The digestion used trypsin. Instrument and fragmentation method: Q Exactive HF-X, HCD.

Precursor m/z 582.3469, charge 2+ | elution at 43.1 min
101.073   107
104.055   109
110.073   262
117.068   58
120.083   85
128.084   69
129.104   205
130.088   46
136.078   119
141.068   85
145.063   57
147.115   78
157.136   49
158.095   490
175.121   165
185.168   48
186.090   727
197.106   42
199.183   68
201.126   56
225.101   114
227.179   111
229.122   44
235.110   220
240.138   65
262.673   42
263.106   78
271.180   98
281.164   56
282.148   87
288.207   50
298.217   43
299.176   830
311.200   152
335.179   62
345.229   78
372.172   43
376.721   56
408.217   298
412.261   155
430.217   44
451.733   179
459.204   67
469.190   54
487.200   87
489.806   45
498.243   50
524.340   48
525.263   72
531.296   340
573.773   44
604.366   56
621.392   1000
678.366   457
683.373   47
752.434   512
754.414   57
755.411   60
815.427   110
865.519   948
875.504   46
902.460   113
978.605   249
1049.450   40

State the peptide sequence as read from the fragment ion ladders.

Given a precursor m/z of 582.3469 and a charge of 2+, the neutral mass equals 1162.679 Da.

Beginning at water plus a proton (19.018), read the y ions from the C-terminus:
y1 175.121: +156.103 = R
y2 288.207: +113.086 = L/I
y4 524.340: +236.133 = perhaps H + V (order unknown)
y5 621.392: +97.052 = P
y6 752.434: +131.042 = M
y7 865.519: +113.085 = L/I
y8 978.605: +113.086 = L/I
Interval from the last y ion to the full peptide (MH+): 185.08 = perhaps A + N, or G + Q (order unknown)

b-ion series, N-terminus onward, starting at 1.007 (a proton):
b2 186.090: +185.083 = perhaps A + N, or G + Q (order unknown)
b3 299.176: +113.086 = L/I
b4 412.261: +113.085 = L/I

Partial sequence: <185.083>LLMP<236.133>LR. L = Leu or Ile.

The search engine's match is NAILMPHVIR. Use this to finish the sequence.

Gap 185.083 -> NA (185.080)
Gap 236.133 -> HV (236.127)
The peptide's calculated mass is 1162.664 Da.

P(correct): 99%
Matched peaks: 175.121 is y1; 288.207 is y2; 524.340 is y4; 621.392 is y5; 311.200 is y5++; 752.434 is y6; 376.721 is y6++; 865.519 is y7; 978.605 is y8; 489.806 is y8++; 186.090 is b2; 299.176 is b3; 412.261 is b4; 604.366 is y5-NH3; 281.164 is b3-H2O; 282.148 is b3-NH3; 158.095 is a2; 271.180 is a3; 199.183 is int(IL-CO); 227.179 is int(IL); 298.217 is int(AIL); 104.055 is immonium M; 110.073 is immonium H